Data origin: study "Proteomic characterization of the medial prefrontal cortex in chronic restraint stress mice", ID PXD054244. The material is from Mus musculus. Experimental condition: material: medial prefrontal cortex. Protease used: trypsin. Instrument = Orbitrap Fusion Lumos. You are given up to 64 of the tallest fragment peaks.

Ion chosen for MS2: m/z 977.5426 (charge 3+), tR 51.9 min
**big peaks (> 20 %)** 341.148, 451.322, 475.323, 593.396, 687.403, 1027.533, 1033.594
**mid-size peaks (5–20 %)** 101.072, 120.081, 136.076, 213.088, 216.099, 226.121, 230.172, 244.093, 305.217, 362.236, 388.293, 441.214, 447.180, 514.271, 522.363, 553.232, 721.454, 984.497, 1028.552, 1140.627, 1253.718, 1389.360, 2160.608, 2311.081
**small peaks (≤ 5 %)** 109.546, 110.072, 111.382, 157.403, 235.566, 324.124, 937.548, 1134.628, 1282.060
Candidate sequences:
  (tmtpro)-GLPDPQDIISQSLQTPSQQAAK(tmtpro): very high
Formula: C115[13C]14H214N30[15N]4O42 | Calculated monoisotopic mass: 2929.6006 Da | Bond coverage: 12 of 21 | Source protein: Teneurin-3 (Tenm3, Q9WTS6) | Residues: 823-844 | Neutral mass: 2929.606 Da
What each peak is:
  687.40 b4
  475.32 b2
  341.15 internal-DPQ
  1033.59 y7
  1027.53 b7
  593.40 y3
  451.32 y1
  522.36 y2
  1140.63 b8
  721.45 y4
  216.10 internal-SQ
  101.07 imm(Q)
  1253.72 b9
  226.12 internal-PQ
  213.09 internal-PD
  244.09 internal-QD
  362.24 b1
  441.21 internal-PSQQ
  305.22 whole tag
  1134.63 y8